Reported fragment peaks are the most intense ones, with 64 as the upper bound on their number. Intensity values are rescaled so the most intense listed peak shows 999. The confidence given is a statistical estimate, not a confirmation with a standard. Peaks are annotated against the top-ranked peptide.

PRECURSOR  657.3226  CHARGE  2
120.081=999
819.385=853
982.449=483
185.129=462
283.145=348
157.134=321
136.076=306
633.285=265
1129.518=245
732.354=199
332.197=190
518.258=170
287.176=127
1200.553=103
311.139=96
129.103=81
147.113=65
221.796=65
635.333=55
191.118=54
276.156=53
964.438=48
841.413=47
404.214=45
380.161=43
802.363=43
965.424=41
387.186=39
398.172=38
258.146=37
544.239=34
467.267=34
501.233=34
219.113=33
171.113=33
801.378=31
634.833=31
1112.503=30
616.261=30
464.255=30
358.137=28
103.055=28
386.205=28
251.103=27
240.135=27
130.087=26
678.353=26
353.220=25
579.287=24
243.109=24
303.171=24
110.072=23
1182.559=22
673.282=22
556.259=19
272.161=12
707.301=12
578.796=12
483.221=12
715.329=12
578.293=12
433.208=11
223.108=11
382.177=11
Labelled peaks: 147.113 y1 +K, 276.156 y2 +E, 404.214 y3 +Q, 518.258 y4 +N, 633.285 y5 +D, 732.354 y6 +V, 819.385 y7 +S, 982.449 y8 +Y, 1129.518 y9 +F, 1200.553 y10 +A, 185.129 b2 +LA, 332.197 b3 +F, 129.103 y1-H2O, 130.087 y1-NH3, 258.146 y2-H2O, 386.205 y3-H2O, 387.186 y3-NH3, 501.233 y4-NH3, 616.261 y5-NH3, 715.329 y6-NH3, 801.378 y7-H2O, 802.363 y7-NH3, 964.438 y8-H2O, 965.424 y8-NH3, 556.259 y9-H2O^2+, 157.134 a2, 191.118 internal AF-CO, 219.113 internal AF, 223.108 internal YS-CO, 243.109 internal NQ, 251.103 internal YS, 283.145 internal FY-CO, 311.139 internal FY, 358.137 internal DNQ, 380.161 internal FYS-H2O, 382.177 internal AFY, 398.172 internal FYS, 120.081 immonium F, 136.076 immonium Y
First choice: LAFYSVDNQEK
Estimated probability: 99%
Share of listed intensity explained: 88%
Cleavages seen: 10 of 10
Observed mass: 1312.631 Da

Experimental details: Organism of origin: Homo sapiens. Sample conditions: material: bladder tissue; method: LC-MS/MS, Q Exactive HF. The protease used was trypsin. Fragmentation = HCD.